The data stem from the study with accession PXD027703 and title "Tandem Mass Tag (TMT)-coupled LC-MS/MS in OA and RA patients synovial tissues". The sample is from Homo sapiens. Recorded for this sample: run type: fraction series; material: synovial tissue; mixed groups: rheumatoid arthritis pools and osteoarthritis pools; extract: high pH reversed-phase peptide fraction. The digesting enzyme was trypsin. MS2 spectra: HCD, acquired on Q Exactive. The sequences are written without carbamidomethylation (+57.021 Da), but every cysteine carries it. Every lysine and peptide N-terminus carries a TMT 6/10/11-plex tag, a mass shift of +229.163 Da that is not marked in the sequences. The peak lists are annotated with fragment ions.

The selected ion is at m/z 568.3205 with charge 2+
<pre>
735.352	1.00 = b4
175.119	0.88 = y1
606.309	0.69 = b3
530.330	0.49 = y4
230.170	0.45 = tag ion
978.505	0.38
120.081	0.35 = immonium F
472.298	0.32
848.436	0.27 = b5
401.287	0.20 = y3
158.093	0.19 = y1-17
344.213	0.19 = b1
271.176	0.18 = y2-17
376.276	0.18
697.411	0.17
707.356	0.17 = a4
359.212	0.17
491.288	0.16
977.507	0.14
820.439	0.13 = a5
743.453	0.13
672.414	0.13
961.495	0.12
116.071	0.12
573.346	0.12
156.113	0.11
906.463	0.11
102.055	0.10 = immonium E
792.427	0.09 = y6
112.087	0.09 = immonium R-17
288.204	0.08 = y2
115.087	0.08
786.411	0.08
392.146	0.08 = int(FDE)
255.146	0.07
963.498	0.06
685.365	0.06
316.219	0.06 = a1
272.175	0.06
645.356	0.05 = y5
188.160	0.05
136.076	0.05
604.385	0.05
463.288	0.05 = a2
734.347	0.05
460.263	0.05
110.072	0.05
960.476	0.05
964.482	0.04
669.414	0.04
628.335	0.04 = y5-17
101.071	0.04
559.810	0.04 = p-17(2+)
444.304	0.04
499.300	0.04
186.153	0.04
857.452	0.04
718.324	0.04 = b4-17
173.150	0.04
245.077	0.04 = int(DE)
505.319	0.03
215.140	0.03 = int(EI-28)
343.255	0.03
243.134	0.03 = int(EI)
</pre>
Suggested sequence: NFDEILR [0.99]
PTMs: only the fixed ones
Formula: C48[13C]4H83N12[15N]O15
Calculated monoisotopic mass: 1134.6236 Da
Error: +2.5 ppm
Protein: Peroxiredoxin-6 (PRDX6, P30041)
Residues: 156-162